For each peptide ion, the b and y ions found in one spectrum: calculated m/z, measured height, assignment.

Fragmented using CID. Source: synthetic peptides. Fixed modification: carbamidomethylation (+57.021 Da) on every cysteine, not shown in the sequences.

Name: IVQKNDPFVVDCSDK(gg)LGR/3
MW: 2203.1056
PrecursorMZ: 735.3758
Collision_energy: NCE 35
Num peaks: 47
213.160 5 b2
232.140 11 y2
235.160 3 b4(2+)
292.182 3 b5(2+)
294.185 8 y4(2+)
341.218 15 b3
345.224 26 y3
351.698 8 y5(2+)
395.214 18 y6(2+)
398.222 9 b7(2+)
469.313 8 b4
471.756 32 b8(2+)
475.230 29 y7(2+)
521.290 40 b9(2+)
532.743 43 y8(2+)
570.824 17 b10(2+)
582.277 42 y9(2+)
583.356 38 b5
587.362 55 y4
628.338 54 b11(2+)
631.812 38 y10(2+)
698.383 62 b6
702.389 100 y5
705.346 37 y11(2+)
708.353 23 b12(2+)
751.869 14 b13(2+)
753.872 60 y12(2+)
789.421 51 y6
795.436 11 b7
809.383 20 b14(2+)
811.386 18 y13(2+)
868.407 18 y14(2+)
930.451 45 b15(2+)
932.455 57 y15(2+)
942.504 42 b8
949.452 46 y7
986.993 55 b16(2+)
996.484 28 y16(2+)
1015.504 32 b17(2+)
1041.573 49 b9
1046.018 23 y17(2+)
1064.479 85 y8
1140.641 32 b10
1163.547 49 y9
1255.668 14 b11
1262.616 3 y10
1409.684 3 y11

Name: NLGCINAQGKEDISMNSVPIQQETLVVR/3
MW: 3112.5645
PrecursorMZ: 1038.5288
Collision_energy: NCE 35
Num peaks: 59
373.256 3 y3
445.186 1 b4
486.340 2 y4
543.319 1 y9(2+)
558.270 3 b5
587.388 2 y5
591.846 17 y10(2+)
593.288 2 b11(2+)
641.380 2 y11(2+)
672.313 1 b6
684.896 2 y12(2+)
707.343 4 b13(2+)
716.430 4 y6
741.917 2 y13(2+)
743.350 4 b7
807.438 4 y14(2+)
816.379 2 b15(2+)
844.489 6 y7
850.954 3 y15(2+)
871.409 4 b8
873.401 9 b16(2+)
907.496 4 y16(2+)
916.917 5 b17(2+)
928.431 3 b9
965.009 3 y17(2+)
966.451 29 b18(2+)
972.547 10 y8
1014.977 6 b19(2+)
1029.530 8 y18(2+)
1056.526 3 b10
1071.520 2 b20(2+)
1085.631 3 y9
1093.578 2 y19(2+)
1122.089 3 y20(2+)
1135.549 4 b21(2+)
1182.684 100 y10
1185.568 5 b11
1186.118 2 y21(2+)
1199.578 3 b22(2+)
1221.636 3 y22(2+)
1264.099 5 b23(2+)
1278.658 4 y23(2+)
1281.753 6 y11
1300.595 3 b12
1314.623 2 b24(2+)
1335.200 4 y24(2+)
1368.785 5 y12
1371.165 7 b25(2+)
1413.679 7 b13
1415.215 2 y25(2+)
1420.699 8 b26(2+)
1443.726 2 y26(2+)
1470.234 8 b27(2+)
1482.828 3 y13
1500.711 2 b14
1631.752 1 b15
1700.900 1 y15
1832.827 2 b17
1931.895 3 b18

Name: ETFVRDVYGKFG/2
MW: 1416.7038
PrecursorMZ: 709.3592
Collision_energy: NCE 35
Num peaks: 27
223.108 2 y2
231.098 6 b2
351.203 5 y3
374.685 1 b6(2+)
378.166 4 b3
393.195 2 y7(2+)
408.224 10 y4
424.219 1 b7(2+)
477.234 4 b4
505.751 2 b8(2+)
534.261 1 b9(2+)
571.287 13 y5
594.314 36 y10(2+)
598.309 6 b10(2+)
633.336 13 b5
644.838 21 y11(2+)
670.356 14 y6
671.843 100 b11(2+)
748.362 12 b6
785.383 2 y7
847.431 24 b7
941.484 6 y8
1010.494 38 b8
1040.552 2 y9
1067.516 26 b9
1187.621 8 y10
1195.611 20 b10

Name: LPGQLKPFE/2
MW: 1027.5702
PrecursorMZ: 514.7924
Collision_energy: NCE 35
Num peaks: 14
211.144 4 b2
295.129 1 y2
367.732 2 b7(2+)
392.182 11 y3
396.224 6 b4
441.266 7 b8(2+)
458.250 100 y8(2+)
520.277 2 y4
633.361 8 y5
637.403 7 b6
761.419 1 y6
818.441 17 y7
881.524 4 b8
915.493 5 y8

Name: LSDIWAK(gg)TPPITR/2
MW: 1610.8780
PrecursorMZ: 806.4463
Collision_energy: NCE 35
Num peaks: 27
276.167 3 y2
316.150 5 b3
389.251 1 y3
429.234 4 b4
463.775 1 y7(2+)
464.748 1 b7(2+)
486.303 6 y4
499.293 2 y8(2+)
515.272 1 b8(2+)
563.798 6 b9(2+)
583.356 100 y5
592.333 14 y9(2+)
615.314 10 b5
648.875 10 y10(2+)
668.867 2 b11(2+)
684.404 50 y6
686.351 12 b6
706.388 7 y11(2+)
749.904 23 y12(2+)
926.542 25 y7
928.489 27 b7
997.579 32 y8
1029.536 46 b8
1126.589 2 b9
1183.658 18 y9
1336.726 4 b11
1437.774 3 b12

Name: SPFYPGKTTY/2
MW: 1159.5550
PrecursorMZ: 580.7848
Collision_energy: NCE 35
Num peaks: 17
182.081 3 y1
185.092 1 b2
283.129 13 y2
332.160 14 b3
333.676 5 y6(2+)
384.177 1 y3
488.742 3 y8(2+)
490.248 5 b9(2+)
495.224 44 b4
537.269 5 y9(2+)
569.293 2 y5
666.346 100 y6
777.393 4 b7
829.409 18 y7
878.441 3 b8
976.477 8 y8
979.488 13 b9

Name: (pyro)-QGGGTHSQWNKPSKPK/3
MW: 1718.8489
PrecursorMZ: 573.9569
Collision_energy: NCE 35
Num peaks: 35
226.082 21 b3
230.150 1 y4(2+)
244.166 8 y2
278.676 2 y5(2+)
283.104 1 b4
304.625 2 b7(2+)
342.724 2 y6(2+)
372.261 2 y3
384.151 3 b5
399.745 3 y7(2+)
459.293 25 y4
461.694 6 b9(2+)
492.785 14 y8(2+)
518.715 2 b10(2+)
521.210 14 b6
556.345 100 y5
582.763 2 b11(2+)
600.330 13 y10(2+)
608.242 5 b7
631.289 5 b12(2+)
668.860 7 y11(2+)
674.805 5 b13(2+)
684.440 5 y6
719.383 5 y12(2+)
736.301 18 b8
738.853 24 b14(2+)
747.894 3 y13(2+)
776.405 3 y14(2+)
787.379 9 b15(2+)
798.483 3 y7
804.916 2 y15(2+)
922.380 19 b9
984.562 1 y8
1036.423 19 b10
1164.518 5 b11

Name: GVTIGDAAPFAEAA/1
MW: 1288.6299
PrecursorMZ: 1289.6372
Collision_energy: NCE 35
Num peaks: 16
543.277 1 b6
605.293 100 y6
614.314 2 b7
676.330 22 y7
685.352 13 b8
747.367 5 y8
782.404 2 b9
862.394 2 y9
919.416 16 y10
929.473 9 b10
1000.510 25 b11
1032.500 7 y11
1129.552 42 b12
1133.547 19 y12
1200.589 55 b13
1232.616 1 y13

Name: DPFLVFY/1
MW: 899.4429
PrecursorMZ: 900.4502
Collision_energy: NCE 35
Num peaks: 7
329.150 2 y2
360.155 17 b3
473.239 33 b4
541.302 1 y4
572.308 100 b5
688.370 1 y5
719.376 96 b6

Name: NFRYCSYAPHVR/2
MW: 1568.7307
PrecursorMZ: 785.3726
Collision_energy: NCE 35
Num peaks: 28
262.119 3 b2
274.187 5 y2
411.246 7 y3
414.677 3 b6(2+)
418.220 21 b3
495.235 3 y8(2+)
496.208 2 b7(2+)
508.299 74 y4
531.727 9 b8(2+)
579.336 33 y5
580.253 14 b9(2+)
581.283 7 b4
648.783 67 b10(2+)
654.817 24 y10(2+)
698.317 34 b11(2+)
728.351 17 y11(2+)
741.314 38 b5
742.399 41 y6
828.346 5 b6
829.432 36 y7
989.462 41 y8
991.409 19 b7
1062.446 100 b8
1152.526 81 y9
1159.499 7 b9
1296.558 17 b10
1308.627 2 y10
1395.626 60 b11

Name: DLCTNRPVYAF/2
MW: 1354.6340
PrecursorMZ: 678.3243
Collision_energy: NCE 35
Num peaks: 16
237.123 4 y2
389.149 2 b3
400.187 5 y3
560.266 12 b9(2+)
564.269 8 y9(2+)
596.308 100 y5
604.240 2 b5
620.811 2 y10(2+)
752.409 2 y6
760.341 11 b6
866.452 2 y7
956.462 15 b8
967.500 4 y8
1119.525 15 b9
1127.530 1 y9
1190.562 3 b10